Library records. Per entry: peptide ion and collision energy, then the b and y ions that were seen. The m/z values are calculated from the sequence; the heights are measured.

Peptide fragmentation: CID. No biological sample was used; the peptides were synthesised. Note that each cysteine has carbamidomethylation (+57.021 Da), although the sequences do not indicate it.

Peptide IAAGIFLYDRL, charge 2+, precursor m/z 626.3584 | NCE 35
185.128 <30>[b2]  256.166 <21>[b3]  288.203 <32>[y2]  313.187 <166>[b4]  340.192 <2>[y5++]  403.230 <112>[y3]  413.727 <6>[y6++]  426.271 <290>[b5]
470.269 <12>[y7++]  534.298 <96>[y9++]  560.811 <503>[b10++]  566.293 <359>[y4]  569.816 <34>[y10++]  573.340 <182>[b6]  679.377 <260>[y5]  686.424 <173>[b7]
826.446 <1000>[y6]  849.487 <71>[b8]  939.530 <74>[y7]  964.514 <24>[b9]  996.551 <128>[y8]  1067.588 <208>[y9]  1120.615 <32>[b10]  1138.625 <32>[y10]

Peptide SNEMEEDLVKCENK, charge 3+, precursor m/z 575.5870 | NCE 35
202.082 <98>[b2]  261.156 <30>[y2]  331.125 <89>[b3]  339.666 <38>[y5++]  389.200 <9>[y6++]  390.198 <5>[y3]  445.742 <48>[y7++]  462.165 <47>[b4]
503.255 <54>[y8++]  550.229 <28>[y4]  567.777 <216>[y9++]  588.266 <2>[b10++]  591.208 <5>[b5]  632.298 <856>[y10++]  668.281 <11>[b11++]  678.324 <13>[y5]
697.818 <797>[y11++]  720.250 <16>[b6]  732.803 <9>[b12++]  762.339 <1000>[y12++]  777.392 <12>[y6]  819.361 <39>[y13++]  835.277 <2>[b7]  890.476 <4>[y7]
948.362 <7>[b8]  1005.503 <1>[y8]  1047.430 <1>[b9]  1134.546 <5>[y9]

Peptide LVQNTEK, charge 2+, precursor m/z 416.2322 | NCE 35
147.113 <24>[y1]  213.160 <273>[b2]  246.127 <3>[y4++]  276.155 <12>[y2]  310.156 <44>[y5++]  341.218 <52>[b3]  359.690 <17>[y6++]  377.203 <18>[y3]
455.261 <6>[b4]  491.246 <99>[y4]  556.309 <11>[b5]  619.305 <1000>[y5]  685.352 <24>[b6]  718.373 <46>[y6]

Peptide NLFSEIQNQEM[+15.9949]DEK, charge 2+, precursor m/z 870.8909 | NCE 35
276.155 <31>[y2]  375.203 <248>[b3]  391.182 <141>[y3]  455.185 <9>[y7++]  462.235 <30>[b4]  538.218 <189>[y4]  591.277 <152>[b5]  640.277 <15>[y10++]
667.260 <336>[y5]  683.793 <40>[y11++]  704.361 <372>[b6]  757.327 <720>[y12++]  795.319 <264>[y6]  813.869 <72>[y13++]  832.420 <345>[b7]  909.362 <1000>[y7]
946.463 <117>[b8]  1037.420 <756>[y8]  1074.521 <202>[b9]  1150.505 <526>[y9]  1203.564 <144>[b10]  1279.547 <210>[y10]  1350.599 <163>[b11]  1366.579 <521>[y11]
1465.626 <112>[b12]  1513.647 <121>[y12]  1594.669 <163>[b13]

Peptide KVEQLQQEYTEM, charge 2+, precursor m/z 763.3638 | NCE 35
228.171 <7>[b2]  279.101 <85>[y2]  357.213 <84>[b3]  380.149 <150>[y3]  427.740 <1>[b7++]  485.272 <62>[b4]  492.261 <17>[b8++]  543.212 <240>[y4]
573.793 <66>[b9++]  598.356 <393>[b5]  624.317 <182>[b10++]  672.255 <173>[y5]  688.838 <1000>[b11++]  726.414 <421>[b6]  800.313 <279>[y6]  854.473 <264>[b7]
928.372 <215>[y7]  983.516 <397>[b8]  1041.456 <68>[y8]  1146.579 <701>[b9]  1169.514 <90>[y9]  1247.627 <533>[b10]  1298.557 <49>[y10]  1376.669 <55>[b11]
1397.625 <3>[y11]

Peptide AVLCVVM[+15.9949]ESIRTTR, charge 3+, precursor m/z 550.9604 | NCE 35
171.113 <55>[b2]  175.119 <5>[y1]  189.111 <5>[y3++]  267.161 <10>[y4++]  276.167 <10>[y2]  284.197 <70>[b3]  323.703 <24>[y5++]  367.219 <53>[y6++]
377.214 <19>[y3]  431.741 <83>[y7++]  444.228 <47>[b4]  505.258 <132>[y8++]  533.315 <85>[y4]  543.296 <73>[b5]  554.793 <7>[y9++]  604.327 <419>[y10++]
637.833 <33>[b11++]  642.364 <25>[b6]  684.342 <1000>[y11++]  688.357 <18>[b12++]  733.432 <43>[y6]  738.881 <6>[b13++]  740.884 <926>[y12++]  789.400 <13>[b7]
790.418 <13>[y13++]  862.474 <6>[y7]  918.442 <9>[b8]  1005.474 <3>[b9]  1118.558 <1>[b10]

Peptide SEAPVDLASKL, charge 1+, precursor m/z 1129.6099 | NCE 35
347.229 <31>[y3]  385.172 <25>[b4]  418.266 <110>[y4]  484.240 <64>[b5]  531.350 <473>[y5]  599.267 <80>[b6]  646.377 <249>[y6]  712.351 <411>[b7]
745.445 <26>[y7]  783.388 <645>[b8]  842.498 <896>[y8]  870.420 <497>[b9]  913.535 <1000>[y9]  998.515 <286>[b10]  1042.578 <16>[y10]

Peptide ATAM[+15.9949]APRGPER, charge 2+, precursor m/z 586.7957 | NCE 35
175.119 <237>[y1]  244.129 <65>[b3]  304.162 <15>[y2]  358.181 <43>[b7++]  386.692 <28>[b8++]  391.717 <162>[y7++]  401.214 <138>[y3]  435.219 <60>[b9++]
458.236 <455>[y4]  462.202 <89>[b5]  465.235 <56>[y8++]  499.740 <77>[b10++]  500.753 <247>[y9++]  551.277 <214>[y10++]  559.254 <128>[b6]  614.337 <6>[y5]
711.390 <61>[y6]  715.356 <252>[b7]  772.377 <97>[b8]  782.427 <68>[y7]  869.430 <26>[b9]  929.462 <11>[y8]  998.472 <1000>[b10]  1000.499 <26>[y9]
1101.547 <7>[y10]

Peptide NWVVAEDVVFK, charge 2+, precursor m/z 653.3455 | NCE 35
294.181 <59>[y2]  301.130 <380>[b2]  304.176 <1>[y5++]  368.697 <1>[y6++]  393.250 <50>[y3]  400.198 <582>[b3]  404.216 <1>[y7++]  453.750 <2>[y8++]
492.318 <54>[y4]  499.266 <179>[b4]  503.284 <6>[y9++]  570.303 <66>[b5]  596.324 <33>[y10++]  607.345 <71>[y5]  699.346 <34>[b6]  736.388 <160>[y6]
807.425 <525>[y7]  814.373 <30>[b7]  906.493 <1000>[y8]  913.441 <42>[b8]  1005.562 <885>[y9]  1012.510 <77>[b9]  1159.578 <50>[b10]  1191.641 <1>[y10]

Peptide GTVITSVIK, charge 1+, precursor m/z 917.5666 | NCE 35
258.145 <1>[b3]  260.197 <30>[y2]  359.265 <280>[y3]  371.229 <174>[b4]  446.297 <647>[y4]  472.277 <251>[b5]  547.345 <1000>[y5]  559.309 <342>[b6]
658.377 <604>[b7]  660.429 <472>[y6]  759.497 <155>[y7]  771.461 <270>[b8]